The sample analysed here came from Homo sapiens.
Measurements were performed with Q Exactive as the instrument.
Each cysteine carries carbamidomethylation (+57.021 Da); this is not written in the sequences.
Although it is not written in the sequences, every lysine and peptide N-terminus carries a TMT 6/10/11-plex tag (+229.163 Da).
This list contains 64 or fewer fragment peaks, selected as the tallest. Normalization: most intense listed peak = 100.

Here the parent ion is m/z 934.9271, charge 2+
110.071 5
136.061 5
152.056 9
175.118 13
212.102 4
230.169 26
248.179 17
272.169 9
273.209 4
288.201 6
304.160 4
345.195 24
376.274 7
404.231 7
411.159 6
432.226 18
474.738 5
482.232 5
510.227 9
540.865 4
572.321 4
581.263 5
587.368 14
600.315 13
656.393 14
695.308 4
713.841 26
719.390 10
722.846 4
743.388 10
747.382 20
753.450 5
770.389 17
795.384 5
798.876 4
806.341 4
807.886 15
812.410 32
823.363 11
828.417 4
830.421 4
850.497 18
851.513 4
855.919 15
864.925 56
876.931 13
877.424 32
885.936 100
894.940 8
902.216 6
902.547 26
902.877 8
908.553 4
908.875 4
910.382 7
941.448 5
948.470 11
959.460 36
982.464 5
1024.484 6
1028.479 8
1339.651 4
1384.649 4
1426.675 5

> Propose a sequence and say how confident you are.
DSPAFPDS(+79.97)PWRER
Conf.: 0.99

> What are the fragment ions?
y1 at 175.12; intact tag at 230.17; y2 at 304.16; b1 at 345.20; a2 at 404.23; b2 at 432.23; a4 at 572.32; b4 at 600.32; y12-H3PO4^2+ at 713.84; a5 at 719.39; y5 at 743.39; b5 at 747.38; b12-H3PO4^2+ at 798.88; y6-H3PO4 at 812.41; precursor-H3PO4^2+ at 885.94; y6 at 910.38; b7-H2O at 941.45; b7 at 959.46; y8-H3PO4 at 1024.48; b8-H3PO4 at 1028.48; y11-H3PO4 at 1339.65; y12-H3PO4 at 1426.68

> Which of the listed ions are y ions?
y1, y2, y5 and y6.

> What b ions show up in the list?
b1, b2, b4, b5 and b7.

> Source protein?
Inner centromere protein (INCENP, Q9NQS7), residues 268 to 280.